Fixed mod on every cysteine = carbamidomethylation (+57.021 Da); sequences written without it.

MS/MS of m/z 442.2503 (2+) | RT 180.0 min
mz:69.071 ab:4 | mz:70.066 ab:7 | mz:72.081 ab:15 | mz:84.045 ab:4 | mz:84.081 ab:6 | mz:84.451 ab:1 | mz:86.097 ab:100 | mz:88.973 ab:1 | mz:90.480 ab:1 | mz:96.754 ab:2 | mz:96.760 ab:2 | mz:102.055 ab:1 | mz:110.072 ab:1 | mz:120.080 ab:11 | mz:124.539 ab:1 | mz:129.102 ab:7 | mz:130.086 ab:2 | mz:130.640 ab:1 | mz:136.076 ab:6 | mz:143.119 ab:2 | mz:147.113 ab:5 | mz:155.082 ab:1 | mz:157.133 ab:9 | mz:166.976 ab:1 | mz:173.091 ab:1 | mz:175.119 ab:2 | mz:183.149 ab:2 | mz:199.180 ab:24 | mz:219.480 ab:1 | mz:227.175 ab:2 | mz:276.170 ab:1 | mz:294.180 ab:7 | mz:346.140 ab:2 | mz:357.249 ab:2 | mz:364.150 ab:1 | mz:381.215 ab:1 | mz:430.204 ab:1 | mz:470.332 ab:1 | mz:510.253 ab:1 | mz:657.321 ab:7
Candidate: IIFSEFK, highly likely, 95%
PTMs: none | Molecular formula: C44H66N8O11 | Monoisotopic mass: 882.4851 Da | Precursor mass error: +1.1 ppm | Cleavages seen: 4 of 6 | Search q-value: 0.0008 | Protein match: Myosin motor domain-containing protein (TRIADDRAFT_20764, B3RQ46) | Stretches of unproven order: S4-E5
Fragment assignments: 86.097: Imm-L/I, 199.180: a2, 120.080: Imm-F, 294.180: y2, 129.102: y1-18, 657.321: y5, 84.081: Imm-K-17, 147.113: y1, 84.045: Imm-E-18, 227.175: b2, 346.140: FSE-18 internal, 130.086: y1-17, 364.150: FSE internal, 510.253: y4, 276.170: y2-18, 102.055: Imm-E

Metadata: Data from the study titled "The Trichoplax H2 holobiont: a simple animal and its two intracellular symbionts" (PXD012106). Biological source: Trichoplax sp. H2. Recorded for this sample: material: whole animals. Protease used: trypsin. The peptide ions were fragmented by HCD; the mass spectrometer was Q Exactive.